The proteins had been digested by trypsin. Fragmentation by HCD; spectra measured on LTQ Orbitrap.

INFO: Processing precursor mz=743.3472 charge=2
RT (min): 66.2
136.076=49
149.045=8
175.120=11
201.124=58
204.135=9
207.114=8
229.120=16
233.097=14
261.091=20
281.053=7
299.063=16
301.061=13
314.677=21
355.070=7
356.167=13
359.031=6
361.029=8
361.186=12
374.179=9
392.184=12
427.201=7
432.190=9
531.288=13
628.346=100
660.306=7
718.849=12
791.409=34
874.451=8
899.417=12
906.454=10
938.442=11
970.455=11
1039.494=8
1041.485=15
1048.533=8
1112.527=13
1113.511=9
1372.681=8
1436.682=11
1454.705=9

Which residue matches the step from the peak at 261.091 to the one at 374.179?
The gap is 113.088, which matches leucine or isoleucine (L/I), residue mass 113.084.

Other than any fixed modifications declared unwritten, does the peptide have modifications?
Yes. The peptide carries the following: carbamidomethylation on C7 and oxidation on M9.

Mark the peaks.
204.14 y2 +GK; 899.42 y7; 970.46 y8 +A; 1041.49 y9 +A; 1112.53 y10 +A; 261.09 b2 +EM; 374.18 b3 +L; 906.45 y8-CH4SO; 1048.53 y10-CH4SO; 356.17 b3-H2O; 427.20 b4-H2O; 233.10 a2

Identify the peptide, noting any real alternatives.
{"EMLAAAC(cam)QM(ox)FLGK": 0.99}

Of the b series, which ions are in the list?
b2 and b3.

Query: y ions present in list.
y2, y7, y8, y9 and y10.

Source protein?
Flotillin-1 (FLOT1, O75955), residues 79 to 91.